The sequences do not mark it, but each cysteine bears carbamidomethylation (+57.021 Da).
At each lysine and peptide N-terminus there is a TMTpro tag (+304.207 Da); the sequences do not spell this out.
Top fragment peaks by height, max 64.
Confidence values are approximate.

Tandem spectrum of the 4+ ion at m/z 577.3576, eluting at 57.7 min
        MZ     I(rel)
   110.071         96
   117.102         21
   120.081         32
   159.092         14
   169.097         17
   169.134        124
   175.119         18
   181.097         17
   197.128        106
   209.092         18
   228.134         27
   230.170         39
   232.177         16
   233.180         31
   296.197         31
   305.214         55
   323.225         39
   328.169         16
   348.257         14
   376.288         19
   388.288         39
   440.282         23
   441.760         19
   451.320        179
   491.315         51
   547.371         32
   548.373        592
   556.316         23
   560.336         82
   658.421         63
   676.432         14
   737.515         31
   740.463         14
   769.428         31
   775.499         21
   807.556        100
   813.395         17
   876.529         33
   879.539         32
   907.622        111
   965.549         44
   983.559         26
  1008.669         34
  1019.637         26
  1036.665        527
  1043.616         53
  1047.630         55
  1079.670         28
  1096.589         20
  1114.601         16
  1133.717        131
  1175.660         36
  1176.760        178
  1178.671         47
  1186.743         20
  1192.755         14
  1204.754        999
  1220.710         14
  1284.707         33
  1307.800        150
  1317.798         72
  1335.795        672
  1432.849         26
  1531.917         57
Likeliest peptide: KAVEPAMPVVQPK [99%]
Mods: only the fixed ones
Formula: C87[13C]21H183N19[15N]6O26S
Matched intensity: 76%
Cleavages seen: 11 of 12
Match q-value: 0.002
Observed mass: 2305.401 Da
Assigned peaks: 451.320 y1, 548.373 y2, 676.432 y3, 775.499 y4, 737.515 b1, 907.622 b3, 1036.665 b4, 1133.717 b5, 1204.754 b6, 1335.795 b7, 1432.849 b8, 1531.917 b9, 658.421 y3-H2O, 1019.637 b4-NH3, 1186.743 b6-H2O, 1008.669 a4, 1176.760 a6, 1307.800 a7, 169.097 PA internal, 169.134 PV-CO internal, 197.128 PV internal, 228.134 VQ internal, 296.197 PVV internal, 328.169 MPV internal, 305.214 intact tag

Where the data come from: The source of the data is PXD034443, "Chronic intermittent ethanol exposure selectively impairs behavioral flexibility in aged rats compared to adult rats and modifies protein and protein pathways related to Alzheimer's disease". The sample analysed here came from Rattus norvegicus. Conditions of this sample: material: hippocampus; time: aged (70 weeks old at start); tmt mix: ethanol gavage and water gavage rats; fraction: 13. Proteolytic enzyme: trypsin. The instrument used was Q Exactive HF.